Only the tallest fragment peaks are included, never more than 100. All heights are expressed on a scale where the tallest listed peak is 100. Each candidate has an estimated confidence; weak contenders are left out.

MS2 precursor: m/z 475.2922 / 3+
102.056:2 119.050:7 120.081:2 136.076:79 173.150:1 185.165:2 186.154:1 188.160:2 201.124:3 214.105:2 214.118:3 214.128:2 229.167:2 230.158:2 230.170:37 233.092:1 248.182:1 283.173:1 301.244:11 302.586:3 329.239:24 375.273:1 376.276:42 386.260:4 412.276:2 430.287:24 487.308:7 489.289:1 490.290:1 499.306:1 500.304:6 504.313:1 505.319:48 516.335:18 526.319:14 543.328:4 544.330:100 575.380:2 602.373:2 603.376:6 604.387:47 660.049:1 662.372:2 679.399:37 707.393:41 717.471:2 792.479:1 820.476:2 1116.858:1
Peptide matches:
  [TMT6plex]-VTNYIVEK[TMT6plex] (almost certain)
Mods: a TMT 6/10/11-plex tag on the N-terminus and a TMT 6/10/11-plex tag on K8; Share of listed intensity explained: 88%; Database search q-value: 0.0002; Protein: Titin (Ttn, A2ASS6); Position in protein: 32942-32949
Fragment matches:
y1	376.276
y2	505.319
y3	604.387
y4	717.471
b1	329.239
b2	430.287
b3	544.330
b4	707.393
b5	820.476
y2-18	487.308
b2-18	412.276
b3-18	526.319
a1	301.244
a3	516.335
a4	679.399
a5	792.479
immonium E	102.056
immonium Y	136.076
cleaved tag	230.170

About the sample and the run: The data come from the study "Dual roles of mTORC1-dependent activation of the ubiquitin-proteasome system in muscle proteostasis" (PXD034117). The sample was taken from Mus musculus. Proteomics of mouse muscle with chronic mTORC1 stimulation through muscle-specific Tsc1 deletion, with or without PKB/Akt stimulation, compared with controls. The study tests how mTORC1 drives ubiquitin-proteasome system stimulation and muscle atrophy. Sample conditions: material: skeletal muscle. The peptides result from digestion with trypsin. For these measurements the instrument was Q Exactive HF.